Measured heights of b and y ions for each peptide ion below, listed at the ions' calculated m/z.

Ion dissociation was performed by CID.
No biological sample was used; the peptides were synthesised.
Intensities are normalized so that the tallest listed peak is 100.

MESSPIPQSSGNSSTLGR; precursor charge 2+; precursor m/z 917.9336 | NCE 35
261.090 (1) "b2"
345.224 (1) "y3"
348.122 (1) "b3"
435.154 (1) "b4"
446.272 (1) "y4"
483.236 (1) "y10^2"
532.207 (1) "b5"
533.304 (1) "y5"
547.265 (1) "y11^2"
595.792 (8) "y12^2"
620.336 (3) "y6"
645.291 (12) "b6"
652.334 (1) "y13^2"
700.860 (10) "y14^2"
734.379 (1) "y7"
742.344 (1) "b7"
744.376 (6) "y15^2"
787.892 (5) "y16^2"
791.401 (4) "y8"
852.413 (1) "y17^2"
870.403 (3) "b8"
878.433 (5) "y9"
957.435 (2) "b9"
965.465 (7) "y10"
1044.467 (1) "b10"
1093.523 (1) "y11"
1101.488 (1) "b11"
1190.576 (100) "y12"
1215.531 (3) "b12"
1302.563 (1) "b13"
1303.660 (1) "y13"
1389.595 (1) "b14"
1400.713 (9) "y14"
1487.745 (1) "y15"
1490.643 (1) "b15"
1574.777 (1) "y16"
1603.727 (2) "b16"

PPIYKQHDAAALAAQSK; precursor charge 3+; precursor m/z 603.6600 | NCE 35
195.113 (3) "b2"
217.124 (5) "y4^2"
234.145 (11) "y2"
300.181 (1) "b5^2"
308.197 (5) "b3"
309.184 (3) "y6^2"
362.203 (6) "y3"
364.211 (2) "b6^2"
380.222 (5) "y8^2"
432.740 (72) "b7^2"
433.241 (72) "y4"
471.260 (9) "b4"
473.254 (20) "y10^2"
490.253 (100) "b8^2"
504.278 (48) "y5"
525.772 (73) "b9^2"
541.783 (23) "y11^2"
561.291 (89) "b10^2"
596.809 (30) "b11^2"
599.355 (3) "b5"
605.812 (1) "y12^2"
617.362 (42) "y6"
653.351 (59) "b12^2"
669.860 (26) "y13^2"
688.399 (80) "y7"
688.870 (80) "b13^2"
724.388 (34) "b14^2"
727.414 (8) "b6"
751.392 (24) "y14^2"
759.436 (58) "y8"
788.418 (27) "b15^2"
807.934 (13) "y15^2"
830.473 (56) "y9"
831.934 (39) "b16^2"
856.460 (96) "y16^2"
864.473 (25) "b7"
945.500 (31) "y10"
979.500 (2) "b8"
1050.537 (2) "b9"
1082.559 (4) "y11"
1121.574 (2) "b10"
1192.611 (2) "b11"
1210.617 (1) "y12"
1447.769 (1) "b14"

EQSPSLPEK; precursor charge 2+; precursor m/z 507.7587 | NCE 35
147.113 (1) "y1"
258.108 (5) "b2"
276.155 (1) "y2"
335.692 (9) "y6^2"
345.140 (2) "b3"
373.208 (100) "y3"
379.208 (10) "y7^2"
486.292 (6) "y4"
529.225 (1) "b5"
573.324 (7) "y5"
642.309 (2) "b6"
670.377 (44) "y6"
739.362 (1) "b7"
757.409 (26) "y7"
868.405 (1) "b8"
885.468 (1) "y8"

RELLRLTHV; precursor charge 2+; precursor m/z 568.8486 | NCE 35
235.142 (3) "y4^2"
255.145 (12) "y2"
256.663 (3) "b4^2"
286.151 (11) "b2"
313.193 (4) "y5^2"
334.714 (9) "b5^2"
356.193 (11) "y3"
391.256 (6) "b6^2"
399.235 (10) "b3"
426.277 (12) "y7^2"
469.277 (66) "y4"
490.798 (18) "y8^2"
510.309 (100) "b8^2"
512.319 (24) "b4"
625.378 (4) "y5"
668.420 (6) "b5"
738.462 (3) "y6"
781.504 (6) "b6"
851.546 (18) "y7"
882.552 (2) "b7"
980.589 (18) "y8"